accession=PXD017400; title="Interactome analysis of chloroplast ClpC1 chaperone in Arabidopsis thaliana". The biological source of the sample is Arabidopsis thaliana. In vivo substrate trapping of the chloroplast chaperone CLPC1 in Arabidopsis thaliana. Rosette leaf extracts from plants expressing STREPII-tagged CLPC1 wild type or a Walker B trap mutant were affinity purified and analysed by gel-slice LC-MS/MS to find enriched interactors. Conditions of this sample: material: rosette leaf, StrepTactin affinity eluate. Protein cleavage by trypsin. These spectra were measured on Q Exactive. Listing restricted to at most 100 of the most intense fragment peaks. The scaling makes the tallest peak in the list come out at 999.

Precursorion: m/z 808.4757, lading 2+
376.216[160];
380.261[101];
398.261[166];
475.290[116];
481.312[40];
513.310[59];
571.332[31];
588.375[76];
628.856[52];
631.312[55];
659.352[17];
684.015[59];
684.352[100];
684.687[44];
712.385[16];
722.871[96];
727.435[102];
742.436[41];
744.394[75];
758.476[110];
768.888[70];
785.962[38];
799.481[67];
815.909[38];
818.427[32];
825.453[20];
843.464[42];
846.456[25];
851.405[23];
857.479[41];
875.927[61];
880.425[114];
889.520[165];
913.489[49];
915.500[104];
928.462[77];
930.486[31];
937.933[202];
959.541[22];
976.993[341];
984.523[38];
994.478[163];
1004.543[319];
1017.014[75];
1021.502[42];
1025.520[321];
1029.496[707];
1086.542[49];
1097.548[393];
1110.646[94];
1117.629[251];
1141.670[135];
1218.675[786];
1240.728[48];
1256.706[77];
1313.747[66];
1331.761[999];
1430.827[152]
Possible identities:
* K[Carbamidomethyl]VITLDMGLLVAGTK: 70%
* [Carbamidomethyl]-KVITLDMGLLVAGTK: 20%
Protein match: Chaperone protein ClpC1, chloroplastic (CLPC1, Q9FI56); Species: Arabidopsis thaliana; Neutral mass: 1614.937 Da
What each peak is (best match):
* 376.216 = y4
* 475.290 = y5
* 588.375 = y6
* 758.476 = y8
* 889.520 = y9
* 1004.543 = y10
* 1117.629 = y11
* 1218.675 = y12
* 1331.761 = y13
* 1430.827 = y14
* 727.435 = b6
* 915.500 = b8
* 1141.670 = b10
* 571.332 = b10^2+
* 1240.728 = b11
* 1313.747 = y13-18
* 380.261 = b3-18
* 481.312 = b4-18
* 799.481 = p-18^2+